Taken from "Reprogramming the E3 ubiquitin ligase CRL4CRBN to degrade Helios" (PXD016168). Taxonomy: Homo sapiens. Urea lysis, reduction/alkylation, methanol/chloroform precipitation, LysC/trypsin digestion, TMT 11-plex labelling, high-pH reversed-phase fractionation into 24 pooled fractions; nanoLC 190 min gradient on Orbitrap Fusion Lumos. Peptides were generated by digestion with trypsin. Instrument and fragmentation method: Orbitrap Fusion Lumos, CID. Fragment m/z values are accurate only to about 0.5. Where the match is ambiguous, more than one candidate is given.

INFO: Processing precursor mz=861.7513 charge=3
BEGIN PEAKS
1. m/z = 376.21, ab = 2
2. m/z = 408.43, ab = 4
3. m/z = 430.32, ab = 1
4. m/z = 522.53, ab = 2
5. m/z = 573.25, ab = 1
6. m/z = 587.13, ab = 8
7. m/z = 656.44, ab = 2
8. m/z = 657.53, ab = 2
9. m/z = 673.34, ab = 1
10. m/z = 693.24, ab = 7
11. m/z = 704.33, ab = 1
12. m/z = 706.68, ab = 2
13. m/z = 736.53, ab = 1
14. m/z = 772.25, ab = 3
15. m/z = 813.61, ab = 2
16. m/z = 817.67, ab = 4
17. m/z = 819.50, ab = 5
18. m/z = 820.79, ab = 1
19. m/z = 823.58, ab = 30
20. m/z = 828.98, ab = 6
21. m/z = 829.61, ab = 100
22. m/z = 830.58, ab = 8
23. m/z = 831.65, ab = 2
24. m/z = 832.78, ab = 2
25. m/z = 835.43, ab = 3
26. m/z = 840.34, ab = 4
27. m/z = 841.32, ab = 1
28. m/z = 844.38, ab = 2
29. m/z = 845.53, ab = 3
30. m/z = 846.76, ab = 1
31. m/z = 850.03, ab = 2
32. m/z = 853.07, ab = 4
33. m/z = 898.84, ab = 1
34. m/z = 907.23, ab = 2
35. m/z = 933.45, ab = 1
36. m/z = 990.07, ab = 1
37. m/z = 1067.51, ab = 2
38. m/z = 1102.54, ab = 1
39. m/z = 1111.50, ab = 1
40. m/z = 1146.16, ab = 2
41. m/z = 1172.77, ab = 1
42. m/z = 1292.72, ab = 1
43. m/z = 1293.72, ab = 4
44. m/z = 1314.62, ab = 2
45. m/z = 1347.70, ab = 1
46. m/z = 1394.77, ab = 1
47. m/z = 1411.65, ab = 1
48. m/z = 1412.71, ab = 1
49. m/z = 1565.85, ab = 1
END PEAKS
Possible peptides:
1) [TMT6plex]-K[TMT6plex]LDVEEPDSANSS[Phospho]FYSTR, fair
2) [TMT6plex]-K[TMT6plex]LDVEEPDSANS[Phospho]SFYSTR, speculative
Protein: Nuclear mitotic apparatus protein 1 (NUMA1, Q14980)
Protein positions: 1822-1839
Organism: Homo sapiens
Measured neutral mass: 2582.232 Da
Interpreted peaks, taking the likeliest candidate: b3²⁺ = 408.43, b5²⁺ = 522.53, b6²⁺ = 587.13, y5-NH3 = 656.44, b8²⁺ = 693.24, b10²⁺ = 772.25, b11²⁺ = 828.98, y14²⁺ = 835.43, y6 = 840.34, y6 iso1 = 841.32, b13-H3PO4²⁺ = 907.23